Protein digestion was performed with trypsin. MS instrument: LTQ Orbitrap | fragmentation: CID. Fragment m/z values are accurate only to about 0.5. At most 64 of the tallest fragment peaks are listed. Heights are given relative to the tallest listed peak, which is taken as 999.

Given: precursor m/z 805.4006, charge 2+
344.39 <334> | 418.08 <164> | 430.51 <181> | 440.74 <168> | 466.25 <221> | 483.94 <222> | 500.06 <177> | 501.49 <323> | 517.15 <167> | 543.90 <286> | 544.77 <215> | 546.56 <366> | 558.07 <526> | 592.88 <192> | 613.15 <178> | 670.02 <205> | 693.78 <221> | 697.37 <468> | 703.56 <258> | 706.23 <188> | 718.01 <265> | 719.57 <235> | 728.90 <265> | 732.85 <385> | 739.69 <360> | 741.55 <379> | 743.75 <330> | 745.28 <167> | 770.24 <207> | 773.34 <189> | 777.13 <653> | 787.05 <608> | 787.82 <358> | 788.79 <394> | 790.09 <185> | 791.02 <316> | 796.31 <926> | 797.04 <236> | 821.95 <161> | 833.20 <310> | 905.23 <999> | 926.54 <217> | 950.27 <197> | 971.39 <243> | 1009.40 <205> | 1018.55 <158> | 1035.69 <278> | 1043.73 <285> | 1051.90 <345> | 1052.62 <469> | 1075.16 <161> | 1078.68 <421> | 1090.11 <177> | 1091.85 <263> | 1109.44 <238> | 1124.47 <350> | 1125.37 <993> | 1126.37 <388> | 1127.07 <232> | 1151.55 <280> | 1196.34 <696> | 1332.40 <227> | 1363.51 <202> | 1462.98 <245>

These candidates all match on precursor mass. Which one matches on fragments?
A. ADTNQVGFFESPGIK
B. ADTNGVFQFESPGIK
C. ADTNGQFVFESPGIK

B: ADTNGVFQFESPGIK. Matched b and y ions stand at 6 for A, 10 for B and 7 for C.

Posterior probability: 99%
Matched peaks: 558.07 = b6, 613.15 = y6-NH3, 777.13 = y7, 796.31 = prec-H2O++, 797.04 = prec-NH3++, 833.20 = b8, 905.23 = y8, 1052.62 = y9, 1109.44 = b10, 1151.55 = y10, 1196.34 = b11, 1332.40 = b13-H2O